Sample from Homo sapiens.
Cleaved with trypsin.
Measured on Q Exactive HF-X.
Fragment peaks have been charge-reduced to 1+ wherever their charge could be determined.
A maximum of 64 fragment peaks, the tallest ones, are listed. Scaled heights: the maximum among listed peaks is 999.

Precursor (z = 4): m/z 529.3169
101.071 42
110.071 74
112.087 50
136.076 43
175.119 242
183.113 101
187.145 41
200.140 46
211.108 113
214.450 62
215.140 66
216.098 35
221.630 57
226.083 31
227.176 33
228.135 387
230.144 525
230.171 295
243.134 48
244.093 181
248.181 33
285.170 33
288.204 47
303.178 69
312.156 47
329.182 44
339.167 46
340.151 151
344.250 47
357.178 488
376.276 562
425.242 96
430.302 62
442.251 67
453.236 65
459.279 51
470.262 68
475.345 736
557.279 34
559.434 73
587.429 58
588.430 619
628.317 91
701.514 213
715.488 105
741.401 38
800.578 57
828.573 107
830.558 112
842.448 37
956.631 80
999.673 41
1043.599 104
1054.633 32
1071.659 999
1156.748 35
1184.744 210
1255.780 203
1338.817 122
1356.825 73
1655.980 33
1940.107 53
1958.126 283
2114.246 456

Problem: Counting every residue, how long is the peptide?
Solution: Length: 14 residues.

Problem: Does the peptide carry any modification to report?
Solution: The answer is yes: a TMT 6/10/11-plex tag on the N-terminus and a TMT 6/10/11-plex tag on K1.

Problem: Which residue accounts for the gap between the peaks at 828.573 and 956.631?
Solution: The gap comes to 128.058. The residue that fits is glutamine (Q), residue mass 128.059.

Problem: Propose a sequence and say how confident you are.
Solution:
1. (+229.16)-K(+229.16)QLQDIATLADQRR | 99%

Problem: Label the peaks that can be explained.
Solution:
imm. Q: 101.07
imm. R-NH3: 112.09
y1: 175.12
y3-NH3++: 221.63
y3++: 230.14
tag ion: 230.17
int(LQD): 357.18
y3-NH3: 442.25
y3: 459.28
int(LQDI): 470.26
y4-NH3: 557.28
a1: 559.43
b1: 587.43
y5-NH3: 628.32
b2: 715.49
y6-NH3: 741.40
a3: 800.58
b3: 828.57
y7-NH3: 842.45
b4: 956.63
y9: 1043.60
b5-NH3: 1054.63
b5: 1071.66
a6: 1156.75
b6: 1184.74
b7: 1255.78
b8-H2O: 1338.82
b8: 1356.83
b11: 1655.98
precursor: 2114.25

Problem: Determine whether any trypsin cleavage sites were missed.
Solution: 2 left uncut: after K1 and R13.